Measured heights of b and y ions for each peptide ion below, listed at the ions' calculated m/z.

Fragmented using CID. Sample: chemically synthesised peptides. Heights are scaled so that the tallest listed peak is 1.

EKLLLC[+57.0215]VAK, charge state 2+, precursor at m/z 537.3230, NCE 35
218.150(0.041) [y2] 239.128(0.001) [y4++] 258.145(0.075) [b2]
299.202(0.002) [b5++] 317.218(0.041) [y3] 352.212(0.003) [y6++]
371.229(0.215) [b3] 379.217(0.001) [b6++] 408.754(0.018) [y7++]
428.752(0.008) [b7++] 464.270(0.009) [b8++] 472.802(0.258) [y8++]
477.249(0.432) [y4] 484.313(0.089) [b4] 590.333(0.604) [y5]
597.397(0.042) [b5] 703.417(0.601) [y6] 757.428(0.018) [b6]
816.501(1.000) [y7] 856.496(0.027) [b7] 927.533(0.070) [b8]
944.596(0.003) [y8]

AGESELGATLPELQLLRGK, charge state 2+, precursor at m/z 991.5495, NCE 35
345.140(0.005) [b4] 360.235(0.021) [y3] 473.319(0.030) [y4]
474.183(0.020) [b5] 527.324(0.011) [y9++] 586.404(0.075) [y5]
587.267(0.043) [b6] 634.390(0.009) [y11++] 644.289(0.019) [b7]
698.420(0.040) [y13++] 714.462(0.066) [y6] 715.326(0.078) [b8]
754.962(0.093) [y14++] 816.373(0.042) [b9] 819.483(0.021) [y15++]
827.546(0.098) [y7] 862.999(0.091) [y16++] 889.986(0.007) [b17++]
918.497(0.043) [b18++] 927.520(0.050) [y17++] 929.457(0.063) [b10]
956.031(0.013) [y18++] 956.589(0.041) [y8] 1026.510(0.001) [b11]
1053.641(1.000) [y9] 1155.553(0.055) [b12] 1166.726(0.229) [y10]
1267.773(0.284) [y11] 1268.637(0.169) [b13] 1338.810(0.103) [y12]
1395.832(0.283) [y13] 1396.695(0.188) [b14] 1508.916(0.050) [y14]
1509.780(0.050) [b15] 1622.864(0.006) [b16] 1637.958(0.008) [y15]
1724.990(0.001) [y16] 1778.965(0.009) [b17] 1835.986(0.002) [b18]
1854.033(0.001) [y17]

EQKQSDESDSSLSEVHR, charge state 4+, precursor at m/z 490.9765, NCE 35
156.593(0.002) [y2++] 175.119(0.027) [y1] 180.768(0.007) [y4+++]
193.605(0.003) [b3++] 206.127(0.008) [y3++] 247.473(0.002) [y6+++]
258.108(0.012) [b2] 270.648(0.021) [y4++] 276.484(0.012) [y7+++]
301.151(0.016) [b5++] 305.495(0.015) [y8+++] 312.178(0.031) [y2]
314.164(0.082) [y5++] 343.837(0.036) [y9+++] 358.664(0.010) [b6++]
370.706(0.086) [y6++] 372.848(0.166) [y10+++] 386.203(0.020) [b3]
411.246(0.046) [y3] 414.222(0.536) [y7++] 415.862(0.084) [y11+++]
423.185(0.015) [b7++] 457.738(0.643) [y8++] 466.701(0.023) [b8++]
514.262(0.022) [b4] 515.252(0.835) [y9++] 524.215(0.007) [b9++]
525.901(0.016) [y14+++] 540.289(0.046) [y4] 558.768(1.000) [y10++]
567.731(0.015) [b10++] 568.599(0.183) [y15+++] 596.262(0.023) [b16+++]
601.294(0.018) [b5] 611.247(0.024) [b11++] 611.285(0.024) [y16+++]
623.289(0.740) [y11++] 627.321(0.086) [y5] 667.789(0.011) [b12++]
680.802(0.203) [y12++] 711.305(0.003) [b13++] 716.321(0.014) [b6]
724.318(0.043) [y13++] 740.405(0.015) [y6] 775.826(0.007) [b14++]
788.348(0.005) [y14++] 825.360(0.001) [b15++] 827.437(0.094) [y7]
845.364(0.001) [b7] 852.395(0.004) [y15++] 893.890(0.001) [b16++]
914.469(0.009) [y8] 916.424(0.001) [y16++] 932.396(0.001) [b8]
1029.496(0.003) [y9]

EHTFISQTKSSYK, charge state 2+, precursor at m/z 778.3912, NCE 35
267.109(0.276) [b2] 310.176(0.073) [y2] 357.195(0.005) [y6++]
358.174(0.043) [b6++] 368.156(0.109) [b3] 397.208(0.092) [y3]
421.224(0.033) [y7++] 422.203(0.041) [b7++] 484.240(0.234) [y4]
515.225(0.098) [b4] 521.282(0.015) [y9++] 536.775(0.034) [b9++]
580.291(0.028) [b10++] 612.335(0.117) [y5] 628.309(0.263) [b5]
645.340(0.238) [y11++] 705.338(0.400) [b12++] 713.383(0.393) [y6]
713.870(0.393) [y12++] 715.341(0.434) [b6] 841.441(0.146) [y7]
843.400(0.038) [b7] 928.473(1.000) [y8] 944.447(0.074) [b8]
1041.557(0.553) [y9] 1072.542(0.136) [b9] 1159.574(0.031) [b10]
1188.626(0.425) [y10] 1246.606(0.047) [b11] 1289.674(0.480) [y11]
1409.670(0.054) [b12]

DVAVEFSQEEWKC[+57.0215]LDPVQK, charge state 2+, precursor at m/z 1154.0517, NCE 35
374.240(0.016) [y3] 385.208(0.012) [b4] 471.293(0.729) [y4]
514.251(0.029) [b5] 586.320(0.061) [y5] 587.308(0.012) [y9++]
661.319(0.030) [b6] 699.404(0.035) [y6] 716.350(0.005) [y11++]
724.838(0.001) [b12++] 748.351(0.021) [b7] 780.380(0.003) [y12++]
804.854(0.002) [b13++] 823.896(0.023) [y13++] 859.434(0.237) [y7]
861.396(0.006) [b14++] 876.410(0.024) [b8] 897.430(0.093) [y14++]
918.909(0.025) [b15++] 961.951(0.077) [y15++] 967.435(0.007) [b16++]
987.529(0.210) [y8] 1005.452(0.063) [b9] 1016.970(0.008) [b17++]
1047.004(0.116) [y17++] 1080.999(0.023) [b18++] 1134.495(0.080) [b10]
1173.609(0.180) [y9] 1302.651(0.162) [y10] 1320.574(0.108) [b11]
1431.694(0.110) [y11] 1448.669(0.033) [b12] 1559.752(0.046) [y12]
1608.700(0.043) [b13] 1646.784(0.112) [y13] 1721.784(0.132) [b14]
1793.853(0.062) [y14] 1836.811(1.000) [b15] 1922.895(0.058) [y15]

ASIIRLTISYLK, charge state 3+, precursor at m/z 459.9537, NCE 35
147.113(0.004) [y1] 159.076(0.079) [b2] 212.134(0.001) [y3++]
255.650(0.017) [y4++] 260.197(0.007) [y2] 271.176(0.011) [b5++]
272.160(0.019) [b3] 312.192(0.018) [y5++] 327.719(0.016) [b6++]
378.242(0.083) [b7++] 385.245(0.016) [b4] 419.258(0.006) [y7++]
423.260(0.020) [y3] 434.784(0.031) [b8++] 478.300(0.005) [b9++]
497.308(0.075) [y8++] 510.292(0.093) [y4] 541.346(0.013) [b5]
553.850(0.566) [y9++] 610.392(1.000) [y10++] 616.374(0.005) [b11++]
623.376(0.108) [y5] 653.908(0.177) [y11++] 654.430(0.177) [b6]
724.424(0.023) [y6] 755.477(0.017) [b7] 837.508(0.006) [y7]
868.561(0.003) [b8] 1118.657(0.001) [b10]

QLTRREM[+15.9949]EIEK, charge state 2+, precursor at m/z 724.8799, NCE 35
276.155(0.006) [y2] 389.239(0.002) [y3] 499.299(0.024) [b4]
518.282(0.006) [y4] 587.306(0.017) [b9++] 651.827(0.453) [b10++]
655.400(0.077) [b5] 660.851(1.000) [y10++] 665.317(0.042) [y5]
784.442(0.014) [b6] 794.360(0.017) [y6] 931.478(0.009) [b7]
950.461(0.005) [y7]

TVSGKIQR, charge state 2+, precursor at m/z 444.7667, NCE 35
175.119(0.046) [y1] 201.123(0.170) [b2] 272.682(0.038) [y4++]
288.155(0.034) [b3] 293.682(0.005) [b6++] 301.193(0.034) [y5++]
303.178(0.046) [y2] 344.709(1.000) [y6++] 394.243(0.117) [y7++]
416.262(0.157) [y3] 473.272(0.038) [b5] 544.357(0.090) [y4]
586.356(0.025) [b6] 601.378(0.186) [y5] 688.410(0.936) [y6]
714.414(0.024) [b7] 787.478(0.006) [y7]

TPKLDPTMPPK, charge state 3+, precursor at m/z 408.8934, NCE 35
147.113(0.153) [y1] 164.105(0.008) [b3++] 171.113(0.065) [y3++]
199.108(0.057) [b2] 236.633(0.091) [y4++] 244.166(0.044) [y2]
278.160(0.266) [b5++] 287.157(0.010) [y5++] 326.687(0.202) [b6++]
327.203(0.202) [b3] 335.683(0.225) [y6++] 341.218(1.000) [y3]
377.211(0.583) [b7++] 393.197(0.068) [y7++] 440.287(0.028) [b4]
442.731(0.365) [b8++] 472.259(0.478) [y4] 491.257(0.098) [b9++]
539.784(0.095) [b10++] 555.314(0.266) [b5] 562.313(0.060) [y10++]
573.307(0.159) [y5] 652.366(0.058) [b6] 670.359(0.143) [y6]
753.414(0.148) [b7] 785.386(0.002) [y7] 884.455(0.008) [b8]

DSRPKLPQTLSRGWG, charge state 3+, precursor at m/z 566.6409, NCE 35
180.087(0.001) [b3++] 203.066(0.009) [b2] 238.124(0.003) [y4++]
262.119(0.008) [y2] 319.140(0.019) [y3] 338.182(0.026) [y6++]
349.203(0.073) [b6++] 359.167(0.081) [b3] 397.730(0.058) [b7++]
461.759(0.115) [b8++] 475.241(0.055) [y4] 501.262(0.384) [y9++]
512.283(0.107) [b9++] 557.804(1.000) [y10++] 562.273(0.068) [y5]
584.315(0.116) [b5] 612.341(0.021) [b11++] 621.851(0.022) [y11++]
670.378(0.154) [y12++] 675.357(0.233) [y6] 690.391(0.054) [b12++]
697.399(0.380) [b6] 718.902(0.076) [b13++] 748.428(0.158) [y13++]
776.405(0.561) [y7] 791.944(0.013) [y14++] 794.452(0.009) [b7]
811.942(0.029) [b14++] 904.464(0.082) [y8] 922.510(0.012) [b8]
1001.516(0.089) [y9] 1023.558(0.002) [b9] 1114.600(0.002) [y10]

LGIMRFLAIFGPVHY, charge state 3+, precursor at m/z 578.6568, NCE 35
171.113(0.013) [b2] 182.081(0.121) [y1] 258.134(0.037) [y4++]
284.197(0.069) [b3] 286.173(0.019) [b5++] 319.140(0.174) [y2]
359.707(0.045) [b6++] 360.179(0.341) [y6++] 415.237(0.196) [b4]
416.249(0.282) [b7++] 416.721(0.282) [y7++] 418.208(0.146) [y3]
451.768(0.380) [b8++] 452.240(0.227) [y8++] 508.310(0.984) [b9++]
508.782(0.984) [y9++] 515.261(0.558) [y4] 571.338(0.046) [b5]
572.283(0.595) [y5] 582.316(0.005) [y10++] 610.355(0.327) [b11++]
658.881(0.028) [b12++] 660.367(0.040) [y11++] 708.415(0.076) [b13++]
718.407(0.144) [b6] 719.351(1.000) [y6] 725.887(0.088) [y12++]
776.945(0.245) [b14++] 782.429(0.089) [y13++] 810.940(0.083) [y14++]
831.491(0.092) [b7] 832.435(0.187) [y7] 902.528(0.511) [b8]
903.472(0.334) [y8] 1015.612(0.238) [b9] 1016.556(0.129) [y9]
1162.681(0.004) [b10] 1163.625(0.005) [y10] 1219.702(0.008) [b11]

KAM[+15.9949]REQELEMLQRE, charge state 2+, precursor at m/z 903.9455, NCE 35
304.162(0.018) [y2] 347.175(0.010) [b3] 432.220(0.052) [y3]
445.213(0.005) [b7++] 503.276(0.021) [b4] 524.261(0.011) [y8++]
545.304(0.063) [y4] 566.277(0.029) [b9++] 632.318(0.095) [b5]
676.345(0.625) [y5] 688.339(0.036) [b11++] 730.862(0.121) [y11++]
760.377(0.025) [b6] 805.387(0.102) [y6] 830.419(1.000) [b13++]
839.898(0.888) [y13++] 889.420(0.231) [b7] 918.471(0.415) [y7]
1002.504(0.014) [b8] 1047.514(0.038) [y8] 1131.546(0.256) [b9]
1175.573(0.220) [y9] 1262.587(0.026) [b10] 1304.615(0.148) [y10]
1375.671(0.023) [b11] 1503.729(0.035) [b12] 1678.789(0.006) [y13]

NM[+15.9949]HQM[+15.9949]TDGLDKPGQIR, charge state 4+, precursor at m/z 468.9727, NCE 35
175.119(0.009) [y1] 200.076(0.003) [b3++] 208.634(0.004) [y3++]
233.482(0.003) [y6+++] 237.145(0.001) [y4++] 262.086(0.046) [b2]
264.105(0.018) [b4++] 271.824(0.006) [y7+++] 285.672(0.153) [y5++]
288.203(0.031) [y2] 309.519(0.007) [y8+++] 328.526(0.013) [y9+++]
337.623(0.087) [b5++] 349.719(0.097) [y6++] 388.147(0.098) [b6++]
399.145(0.064) [b3] 400.551(0.034) [y11+++] 407.233(0.230) [y7++]
416.262(0.060) [y3] 445.660(0.446) [b7++] 463.775(0.005) [y8++]
473.283(0.025) [y4] 474.171(0.016) [b8++] 486.543(0.106) [b13+++]
492.249(1.000) [y13+++] 492.285(1.000) [y9++] 527.203(0.041) [b4]
529.229(0.010) [b14+++] 530.713(0.018) [b9++] 537.935(0.402) [y14+++]
549.799(0.329) [y10++] 566.924(0.006) [b15+++] 570.336(0.191) [y5]
586.947(0.206) [y15+++] 588.226(0.067) [b10++] 600.323(0.198) [y11++]
673.840(0.056) [y12++] 674.238(0.056) [b5] 698.431(0.014) [y6]
700.800(0.002) [b12++] 729.311(0.008) [b13++] 737.870(0.007) [y13++]
775.286(0.007) [b6] 793.340(0.007) [b14++] 806.399(0.003) [y14++]
813.458(0.009) [y7] 879.917(0.001) [y15++] 890.313(0.004) [b7]
947.335(0.004) [b8] 983.563(0.001) [y9] 1060.419(0.005) [b9]
1098.590(0.001) [y10] 1175.446(0.007) [b10]